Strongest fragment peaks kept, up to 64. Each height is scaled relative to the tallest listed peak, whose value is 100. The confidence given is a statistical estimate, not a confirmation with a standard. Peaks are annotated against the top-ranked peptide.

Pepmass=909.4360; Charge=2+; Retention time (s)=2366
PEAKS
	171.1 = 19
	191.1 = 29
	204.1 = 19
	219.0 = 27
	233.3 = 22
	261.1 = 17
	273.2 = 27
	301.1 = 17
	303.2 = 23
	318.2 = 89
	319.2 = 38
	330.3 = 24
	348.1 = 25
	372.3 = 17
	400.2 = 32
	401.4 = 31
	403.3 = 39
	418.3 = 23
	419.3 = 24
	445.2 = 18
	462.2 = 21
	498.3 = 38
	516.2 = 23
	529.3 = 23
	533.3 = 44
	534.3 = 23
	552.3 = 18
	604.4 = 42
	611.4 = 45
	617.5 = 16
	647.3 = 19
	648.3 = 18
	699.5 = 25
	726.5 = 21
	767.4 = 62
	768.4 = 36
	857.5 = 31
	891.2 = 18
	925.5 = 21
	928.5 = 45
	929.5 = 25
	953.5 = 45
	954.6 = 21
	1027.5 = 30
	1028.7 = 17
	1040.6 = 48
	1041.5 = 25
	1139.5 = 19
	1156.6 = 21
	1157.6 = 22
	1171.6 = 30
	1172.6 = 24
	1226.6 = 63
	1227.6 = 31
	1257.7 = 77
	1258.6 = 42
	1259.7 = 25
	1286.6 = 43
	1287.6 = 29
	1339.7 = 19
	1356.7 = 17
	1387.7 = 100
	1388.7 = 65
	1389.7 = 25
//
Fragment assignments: 204.1 is y_2 +GK, 418.3 is y_4 +VD, 533.3 is y_5 +D, 604.4 is y_6 +A, 767.4 is y_7 +Y, 953.5 is y_9 +SV, 1040.6 is y_10 +S, 1171.6 is y_11 +M, 1286.6 is y_12 +D, 1387.7 is y_13 +T, 171.1 is b_2 +IG, 318.2 is b_3 +F, 647.3 is b_6 +ITD, 400.2 is y_4-H2O, 516.2 is y_5-NH3, 403.3 is a_4, 301.1 is y_3-H2O or b_3-NH3, 768.4 is y_7 isotope, 954.6 is y_9 isotope, 1041.5 is y_10 isotope, 1172.6 is y_11 isotope, 1287.6 is y_12 isotope, 1388.7 is y_13 isotope
What it could be:
1. IGFITDMSSVYADVDGK | secure, 99%
Chemical formula: C80H124N18O28S
Theoretical neutral mass: 1816.8553 Da
Share of listed intensity explained: 44%
Bond coverage: 12 of 16
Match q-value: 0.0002
Measured neutral mass: 1816.857 Da

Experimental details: An anaerobic enrichment culture dominated by Acetobacterium wieringae (with a minor Comamonas sp.) was grown on H2/bicarbonate with or without isoprene to find proteins involved in isoprene reduction to methylbutene. Label-free comparative metaproteomics of replicate cultures from both conditions was combined with metagenome-assembled genomes. Sample conditions: organism: enrichment culture (Acetobacterium wieringae and Comamonas sp.); material: cells; medium: H2/bicarbonate minimal medium; treatment: no isoprene; time: 10 days. Proteins were cut into peptides with trypsin. Instrument and fragmentation method: Orbitrap Fusion Lumos, HCD. Fragment m/z values are accurate only to about 0.5.